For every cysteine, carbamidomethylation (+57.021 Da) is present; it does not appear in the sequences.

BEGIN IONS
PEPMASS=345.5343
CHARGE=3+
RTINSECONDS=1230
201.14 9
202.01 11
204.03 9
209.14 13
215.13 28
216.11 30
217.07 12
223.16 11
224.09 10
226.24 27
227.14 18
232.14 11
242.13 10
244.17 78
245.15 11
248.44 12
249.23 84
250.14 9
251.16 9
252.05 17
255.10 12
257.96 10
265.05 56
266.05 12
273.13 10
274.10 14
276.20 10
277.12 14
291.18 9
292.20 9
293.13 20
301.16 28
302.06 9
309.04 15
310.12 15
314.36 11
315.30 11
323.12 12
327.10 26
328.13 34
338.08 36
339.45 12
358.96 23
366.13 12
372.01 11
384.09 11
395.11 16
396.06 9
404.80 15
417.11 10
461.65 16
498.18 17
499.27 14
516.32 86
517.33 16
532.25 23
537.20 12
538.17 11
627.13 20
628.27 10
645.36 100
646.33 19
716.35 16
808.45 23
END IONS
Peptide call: LLYEGSKPK
Probability: 99%
PTMs: none; Elemental formula: C48H79N11O14; Calculated monoisotopic mass: 1033.5808 Da; Precursor mass error: +0.3 ppm; Explained intensity: 27%; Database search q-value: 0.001; Species: Bacillus subtilis; Observed mass: 1033.581 Da; Order taken from the database: G5-K7, P8-K9
Fragment annotation: 645.36: y6 | 516.32: y5 | 244.17: y2 | 808.45: y7 | 646.33: y6 isotope | 517.33: y5 isotope | 404.80: y7++ | 209.14: b2-H2O

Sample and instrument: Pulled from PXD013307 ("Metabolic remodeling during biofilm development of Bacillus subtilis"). Species: Bacillus subtilis subsp. subtilis NCIB 3610 = ATCC 6051 = DSM 10. Experimental condition: strain: NCIB 3610; material: pellicle biofilm cells; time: 32 h. Protease for the digest: trypsin. Ions fragmented via HCD. The fragment scans are low resolution (about ±0.5 m/z).